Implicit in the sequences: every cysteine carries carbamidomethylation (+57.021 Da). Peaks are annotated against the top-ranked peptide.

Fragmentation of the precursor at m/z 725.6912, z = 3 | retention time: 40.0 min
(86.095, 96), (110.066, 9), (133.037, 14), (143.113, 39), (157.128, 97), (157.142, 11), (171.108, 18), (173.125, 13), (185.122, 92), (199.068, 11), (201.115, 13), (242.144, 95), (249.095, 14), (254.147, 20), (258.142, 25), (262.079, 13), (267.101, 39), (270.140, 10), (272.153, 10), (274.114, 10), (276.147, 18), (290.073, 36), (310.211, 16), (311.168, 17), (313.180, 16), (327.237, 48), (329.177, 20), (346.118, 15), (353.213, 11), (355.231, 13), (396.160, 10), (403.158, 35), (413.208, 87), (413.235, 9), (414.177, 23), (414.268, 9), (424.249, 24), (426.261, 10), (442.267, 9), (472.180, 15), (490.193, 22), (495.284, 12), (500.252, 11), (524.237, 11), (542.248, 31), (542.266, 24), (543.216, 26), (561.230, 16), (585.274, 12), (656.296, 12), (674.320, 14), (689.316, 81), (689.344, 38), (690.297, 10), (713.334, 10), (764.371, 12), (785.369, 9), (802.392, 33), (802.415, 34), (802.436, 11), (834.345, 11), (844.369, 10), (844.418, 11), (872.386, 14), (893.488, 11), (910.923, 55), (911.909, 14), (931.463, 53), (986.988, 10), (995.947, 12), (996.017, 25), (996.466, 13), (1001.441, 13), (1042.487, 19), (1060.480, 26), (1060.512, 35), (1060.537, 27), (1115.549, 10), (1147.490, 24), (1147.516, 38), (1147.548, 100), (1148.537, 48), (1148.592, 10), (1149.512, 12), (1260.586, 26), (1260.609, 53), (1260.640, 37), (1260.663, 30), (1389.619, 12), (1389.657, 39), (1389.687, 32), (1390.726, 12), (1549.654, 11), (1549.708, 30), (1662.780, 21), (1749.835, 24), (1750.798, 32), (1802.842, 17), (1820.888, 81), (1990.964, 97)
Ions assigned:
413.208 → y3
542.266 → y4
689.316 → y5
802.415 → y6
931.463 → y7
1060.480 → y8
1147.516 → y9
1260.609 → y10
1389.657 → y11
1549.708 → y12
1662.780 → y13
1749.835 → y14
910.923 → y15 2+
1990.964 → y17
355.231 → b4
258.142 → y2-H2O
524.237 → y4-H2O
785.369 → y6-NH3
1042.487 → y8-H2O
1802.842 → y15-H2O
986.988 → y17-H2O 2+
495.284 → b6-H2O
414.177 → internal FEH
86.095 → imm. L/I
Peptide call: ALGIASICELSEEIFEHEK [50%] / ALGIASLCELSEEIFEHEK [50%]
The sequence fits with Ile and with Leu.

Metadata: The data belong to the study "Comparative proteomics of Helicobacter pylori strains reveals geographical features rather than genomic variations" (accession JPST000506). Sample conditions: organism: Helicobacter pylori. Cleaved with trypsin.